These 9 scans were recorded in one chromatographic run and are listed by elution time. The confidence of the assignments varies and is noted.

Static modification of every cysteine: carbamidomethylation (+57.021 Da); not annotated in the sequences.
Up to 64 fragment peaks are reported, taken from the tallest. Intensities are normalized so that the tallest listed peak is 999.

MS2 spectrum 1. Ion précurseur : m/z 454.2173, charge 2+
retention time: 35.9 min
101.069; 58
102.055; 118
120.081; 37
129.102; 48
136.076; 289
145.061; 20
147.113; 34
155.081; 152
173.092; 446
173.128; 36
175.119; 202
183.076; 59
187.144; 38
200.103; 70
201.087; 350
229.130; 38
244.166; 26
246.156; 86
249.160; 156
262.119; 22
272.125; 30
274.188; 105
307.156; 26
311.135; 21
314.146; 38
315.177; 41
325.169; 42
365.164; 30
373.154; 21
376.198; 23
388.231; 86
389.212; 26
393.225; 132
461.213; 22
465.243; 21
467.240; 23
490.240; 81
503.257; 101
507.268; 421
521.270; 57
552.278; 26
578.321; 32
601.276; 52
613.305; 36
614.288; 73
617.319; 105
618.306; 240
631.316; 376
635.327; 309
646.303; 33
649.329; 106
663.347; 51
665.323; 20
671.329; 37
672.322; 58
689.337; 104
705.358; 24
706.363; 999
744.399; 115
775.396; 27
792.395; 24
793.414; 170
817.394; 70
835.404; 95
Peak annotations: 175.12 y1 | 274.19 y2 | 389.21 y3 | 552.28 y4 | 649.33 y5 | 325.17 y5^2 | 145.06 b2 | 631.32 y5-H2O | 136.08 immonium Y
Putative peptide: SGNPYDVR
Confidence: high
Apparently also in the isolation window: AEAQNFAR [z=2] - 201.09 b2 | 246.16 y2 | 272.13 b3 | 393.23 y3 | 507.27 y4 | 635.33 y5 | 706.36 y6 | 835.40 y7

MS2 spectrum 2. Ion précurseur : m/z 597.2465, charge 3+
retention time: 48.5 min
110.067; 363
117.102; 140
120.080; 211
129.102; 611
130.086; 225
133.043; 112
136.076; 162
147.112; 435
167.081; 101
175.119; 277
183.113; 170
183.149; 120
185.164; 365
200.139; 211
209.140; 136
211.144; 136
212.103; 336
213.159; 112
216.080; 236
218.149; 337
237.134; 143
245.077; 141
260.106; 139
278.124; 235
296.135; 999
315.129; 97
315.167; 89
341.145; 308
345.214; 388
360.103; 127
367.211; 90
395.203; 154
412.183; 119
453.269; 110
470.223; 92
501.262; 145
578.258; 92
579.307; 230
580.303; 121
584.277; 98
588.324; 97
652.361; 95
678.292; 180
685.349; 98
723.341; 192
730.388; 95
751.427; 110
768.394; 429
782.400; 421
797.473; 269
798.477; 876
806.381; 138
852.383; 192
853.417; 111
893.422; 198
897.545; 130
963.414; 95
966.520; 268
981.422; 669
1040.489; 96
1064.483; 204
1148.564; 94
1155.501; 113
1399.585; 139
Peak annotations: 147.11 y1 | 218.15 y2 | 678.29 y6 | 806.38 y7 | 893.42 y8 | 1040.49 y9 | 1155.50 y10 | 578.26 y10^2 | 1399.59 y12 | 260.11 b2 | 129.10 y1-H2O | 130.09 y1-NH3 | 200.14 y2-H2O | 315.17 y3-H2O | 120.08 immonium F | 133.04 immonium C(cam)
Putative peptide: VCMDEDFSKTDEDAK
Confidence: high
Apparently also in the isolation window: SAHVPIIEPTK [z=2] - 296.14 b3 | 345.21 y3 | 395.20 b4 | 797.47 y7

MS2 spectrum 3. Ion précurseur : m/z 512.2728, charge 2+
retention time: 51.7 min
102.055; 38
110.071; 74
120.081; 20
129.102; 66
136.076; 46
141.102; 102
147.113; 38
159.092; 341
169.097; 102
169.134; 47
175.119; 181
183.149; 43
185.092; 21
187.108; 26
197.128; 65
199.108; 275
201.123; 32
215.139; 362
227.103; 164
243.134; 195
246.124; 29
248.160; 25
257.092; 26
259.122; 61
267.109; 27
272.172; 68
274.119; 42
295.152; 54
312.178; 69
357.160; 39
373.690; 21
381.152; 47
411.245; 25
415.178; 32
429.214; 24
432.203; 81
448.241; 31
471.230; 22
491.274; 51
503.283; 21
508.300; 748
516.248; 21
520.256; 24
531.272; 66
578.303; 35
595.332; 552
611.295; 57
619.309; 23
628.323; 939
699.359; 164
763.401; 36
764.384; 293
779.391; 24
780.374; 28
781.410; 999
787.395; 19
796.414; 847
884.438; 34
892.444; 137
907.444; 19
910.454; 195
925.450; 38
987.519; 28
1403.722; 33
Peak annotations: 175.12 y1 | 312.18 y2 | 411.25 y3 | 508.30 y4 | 595.33 y5 | 781.41 y6 | 910.45 y7 | 243.13 b2 | 429.21 b3 | 516.25 b4 | 295.15 y2-NH3 | 491.27 y4-NH3 | 578.30 y5-NH3 | 763.40 y6-H2O | 764.38 y6-NH3 | 892.44 y7-H2O | 215.14 a2 | 169.13 internal-PV-CO | 185.09 internal-SP | 197.13 internal-PV | 246.12 internal-WS-CO | 274.12 internal-WS | 102.06 immonium E | 110.07 immonium H | 159.09 immonium W
Putative peptide: LEWSPVHR
Confidence: high

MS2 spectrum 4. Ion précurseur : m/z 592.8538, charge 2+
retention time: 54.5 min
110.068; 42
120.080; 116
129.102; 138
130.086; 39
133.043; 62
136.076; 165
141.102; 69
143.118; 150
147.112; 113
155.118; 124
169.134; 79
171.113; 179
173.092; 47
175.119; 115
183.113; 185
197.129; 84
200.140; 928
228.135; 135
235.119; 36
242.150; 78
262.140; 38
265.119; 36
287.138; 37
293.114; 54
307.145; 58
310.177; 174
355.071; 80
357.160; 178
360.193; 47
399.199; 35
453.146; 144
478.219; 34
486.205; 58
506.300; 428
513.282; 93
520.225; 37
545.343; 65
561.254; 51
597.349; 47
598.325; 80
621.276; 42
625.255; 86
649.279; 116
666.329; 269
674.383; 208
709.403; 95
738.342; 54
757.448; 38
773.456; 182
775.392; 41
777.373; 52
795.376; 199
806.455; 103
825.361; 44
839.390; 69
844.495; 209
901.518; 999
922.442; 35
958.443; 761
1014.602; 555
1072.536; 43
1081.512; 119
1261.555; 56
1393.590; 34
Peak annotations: 175.12 y1 | 545.34 y4 | 674.38 y5 | 773.46 y6 | 844.50 y7 | 901.52 y8 | 1014.60 y9 | 171.11 b2 | 143.12 a2 | 242.15 internal-IGA
Putative peptide: AVIGAVEELKR
Confidence: high
Apparently also in the isolation window: NIYECPVYK [z=2] - 147.11 y1 | 228.14 b2 | 310.18 y2 | 506.30 y4 | 666.33 y5 | 795.38 y6 | 958.44 y7

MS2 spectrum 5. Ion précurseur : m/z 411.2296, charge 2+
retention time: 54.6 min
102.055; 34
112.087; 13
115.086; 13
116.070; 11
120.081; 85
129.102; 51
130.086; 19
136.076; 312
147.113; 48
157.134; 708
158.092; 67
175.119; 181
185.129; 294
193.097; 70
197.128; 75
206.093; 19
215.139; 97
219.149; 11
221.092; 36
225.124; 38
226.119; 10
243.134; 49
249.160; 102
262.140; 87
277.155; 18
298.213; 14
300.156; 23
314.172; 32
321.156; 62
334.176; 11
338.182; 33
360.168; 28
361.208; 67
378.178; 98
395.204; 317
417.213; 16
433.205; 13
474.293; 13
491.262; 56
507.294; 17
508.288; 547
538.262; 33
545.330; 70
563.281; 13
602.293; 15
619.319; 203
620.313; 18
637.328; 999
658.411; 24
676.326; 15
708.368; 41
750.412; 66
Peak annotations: 175.12 y1 | 338.18 y2 | 395.20 y3 | 508.29 y4 | 637.33 y5 | 750.41 y6 | 185.13 b2 | 314.17 b3 | 158.09 y1-NH3 | 321.16 y2-NH3 | 378.18 y3-NH3 | 491.26 y4-NH3 | 619.32 y5-H2O | 157.13 a2 | 193.10 internal-GY-CO | 215.14 internal-LE-CO | 221.09 internal-GY | 225.12 internal-LE-H2O | 243.13 internal-LE | 300.16 internal-ELG | 334.18 internal-LGY | 102.06 immonium E | 112.09 immonium R-NH3 | 136.08 immonium Y
Putative peptide: ALELGYR
Confidence: high

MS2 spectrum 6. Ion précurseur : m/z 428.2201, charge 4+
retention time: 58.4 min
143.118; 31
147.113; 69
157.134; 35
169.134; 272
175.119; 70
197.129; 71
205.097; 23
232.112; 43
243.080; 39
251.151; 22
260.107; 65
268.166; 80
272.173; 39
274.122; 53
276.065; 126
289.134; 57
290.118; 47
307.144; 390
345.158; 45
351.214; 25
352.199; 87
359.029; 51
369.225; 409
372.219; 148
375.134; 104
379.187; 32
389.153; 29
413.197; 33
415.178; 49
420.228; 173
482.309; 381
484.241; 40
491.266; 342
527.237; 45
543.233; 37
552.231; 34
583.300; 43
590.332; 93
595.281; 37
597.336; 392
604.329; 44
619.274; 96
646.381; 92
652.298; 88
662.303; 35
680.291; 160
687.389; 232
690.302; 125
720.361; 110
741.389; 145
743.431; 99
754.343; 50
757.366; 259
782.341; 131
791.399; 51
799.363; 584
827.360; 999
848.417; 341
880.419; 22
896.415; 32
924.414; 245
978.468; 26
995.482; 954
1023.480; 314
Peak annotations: 147.11 y1 | 307.14 y2 | 420.23 y3 | 491.27 y4 | 590.33 y5 | 687.39 y6 | 205.10 b2 | 413.20 b4 | 527.24 b5 | 690.30 b6 | 827.36 b7 | 924.41 b8 | 1023.48 b9 | 289.13 y2-H2O | 290.12 y2-NH3 | 662.30 a6 | 799.36 a7 | 896.42 a8 | 995.48 a9 | 268.17 internal-PVA | 345.16 internal-ALC | 552.23 internal-HNYH
Putative peptide: FGAHNYHPVPVALCK
Confidence: high

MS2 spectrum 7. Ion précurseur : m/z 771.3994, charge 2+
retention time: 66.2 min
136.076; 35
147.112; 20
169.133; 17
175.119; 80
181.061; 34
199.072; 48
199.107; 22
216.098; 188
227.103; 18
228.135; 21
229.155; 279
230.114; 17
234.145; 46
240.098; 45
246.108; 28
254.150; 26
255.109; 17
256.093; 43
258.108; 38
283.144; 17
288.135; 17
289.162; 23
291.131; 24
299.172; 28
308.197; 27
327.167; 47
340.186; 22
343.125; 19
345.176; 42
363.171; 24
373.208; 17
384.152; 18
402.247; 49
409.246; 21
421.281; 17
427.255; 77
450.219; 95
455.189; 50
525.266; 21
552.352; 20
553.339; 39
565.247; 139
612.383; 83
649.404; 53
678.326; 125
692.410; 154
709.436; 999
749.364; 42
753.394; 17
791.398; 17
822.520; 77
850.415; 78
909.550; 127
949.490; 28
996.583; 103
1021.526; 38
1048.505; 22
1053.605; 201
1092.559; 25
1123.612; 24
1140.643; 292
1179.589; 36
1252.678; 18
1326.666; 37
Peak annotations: 175.12 y1 | 289.16 y2 | 402.25 y3 | 612.38 y5 | 709.44 y6 | 822.52 y7 | 909.55 y8 | 996.58 y9 | 1053.61 y10 | 1140.64 y11 | 692.41 y6-NH3 | 1123.61 y11-NH3 | 256.09 b3-H2O | 384.15 b4-H2O | 246.11 a3 | 216.10 internal-QS | 228.14 internal-LN | 230.11 internal-EQ-CO | 240.10 internal-EQ-H2O | 258.11 internal-EQ | 308.20 internal-IPP | 345.18 internal-GSSI | 421.28 internal-IPPI
Putative peptide: GSEQSGSSIPPILNR
Confidence: high

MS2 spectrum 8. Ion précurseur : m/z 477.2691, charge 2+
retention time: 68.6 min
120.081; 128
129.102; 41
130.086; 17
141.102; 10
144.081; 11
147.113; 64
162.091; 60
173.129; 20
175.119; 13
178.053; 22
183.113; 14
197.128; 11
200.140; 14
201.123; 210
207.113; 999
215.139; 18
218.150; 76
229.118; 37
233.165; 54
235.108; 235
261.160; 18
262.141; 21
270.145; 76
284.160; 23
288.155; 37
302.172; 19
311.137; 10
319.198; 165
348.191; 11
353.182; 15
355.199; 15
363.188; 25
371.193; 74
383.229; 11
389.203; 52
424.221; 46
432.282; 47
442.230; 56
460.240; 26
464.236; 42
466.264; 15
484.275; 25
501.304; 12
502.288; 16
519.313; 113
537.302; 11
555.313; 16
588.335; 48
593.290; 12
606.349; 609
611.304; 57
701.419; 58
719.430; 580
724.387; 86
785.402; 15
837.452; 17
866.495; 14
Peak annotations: 147.11 y1 | 218.15 y2 | 319.20 y3 | 432.28 y4 | 519.31 y5 | 606.35 y6 | 719.43 y7 | 866.50 y8 | 235.11 b2 | 348.19 b3 | 129.10 y1-H2O | 130.09 y1-NH3 | 200.14 y2-H2O | 201.12 y2-NH3 | 302.17 y3-NH3 | 501.30 y5-H2O | 502.29 y5-NH3 | 588.34 y6-H2O | 701.42 y7-H2O | 207.11 a2 | 197.13 internal-LT-H2O | 215.14 internal-LT | 233.17 internal-FI-CO | 261.16 internal-FI | 270.15 internal-ISS-H2O | 288.16 internal-ISS | 389.20 internal-SSLT | 120.08 immonium F
Putative peptide: SFISSLTAK
Confidence: high

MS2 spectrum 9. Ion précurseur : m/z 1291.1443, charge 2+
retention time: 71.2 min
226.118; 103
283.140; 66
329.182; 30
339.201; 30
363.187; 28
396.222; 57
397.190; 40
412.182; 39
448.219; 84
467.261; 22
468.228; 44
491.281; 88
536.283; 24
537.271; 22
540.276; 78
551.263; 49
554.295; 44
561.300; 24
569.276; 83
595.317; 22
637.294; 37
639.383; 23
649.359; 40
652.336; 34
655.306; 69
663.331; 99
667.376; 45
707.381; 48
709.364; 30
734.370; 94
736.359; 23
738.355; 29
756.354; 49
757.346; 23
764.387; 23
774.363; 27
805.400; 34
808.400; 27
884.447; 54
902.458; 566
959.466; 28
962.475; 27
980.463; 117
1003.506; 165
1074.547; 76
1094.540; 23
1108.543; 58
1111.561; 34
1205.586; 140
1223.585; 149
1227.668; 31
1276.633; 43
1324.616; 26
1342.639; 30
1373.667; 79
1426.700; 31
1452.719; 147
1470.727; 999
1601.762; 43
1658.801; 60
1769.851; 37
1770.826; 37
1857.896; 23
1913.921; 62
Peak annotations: 363.19 y3 | 491.28 y4 | 663.33 y6 | 734.37 y7 | 805.40 y8 | 902.46 y9 | 1003.51 y10 | 1074.55 y11 | 1205.59 y12 | 1276.63 y13 | 1373.67 y14 | 1470.73 y15 | 1601.76 y16 | 1658.80 y17 | 1857.90 y19 | 329.18 b4 | 554.30 b6 | 667.38 b7 | 1111.56 b12 | 884.45 y9-H2O | 1452.72 y15-H2O | 1769.85 y18-NH3 | 536.28 b6-H2O | 537.27 b6-NH3 | 649.36 b7-H2O | 707.38 b8-NH3 | 1094.54 b12-NH3 | 639.38 a7 | 226.12 internal-PQ | 283.14 internal-GPQ | 339.20 internal-PQL | 396.22 internal-LGPQ | 397.19 internal-MPPA | 412.18 internal-PAAGD | 467.26 internal-PQLGA | 468.23 internal-PPAMA | 540.28 internal-PAAGDK | 569.28 internal-PPAMAT | 595.32 internal-PQLGAQ
Putative peptide: ASLGPQLGAQGMPPAMATPAAGDKDTK
Confidence: medium
Not ruled out: ASIGPQLGAQGMPPAMATPAAGDKDTK [very low]
Leucine and isoleucine cannot be told apart here.

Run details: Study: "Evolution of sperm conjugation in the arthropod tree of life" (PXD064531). Sample details: organism: Cuerna striata; material: spermatostyles (pooled from several males); extract: SDS-PAGE gel slice, in-gel tryptic digest; fraction: gel slice 2. Proteolytic enzyme: trypsin. These spectra were measured on Orbitrap Fusion Lumos.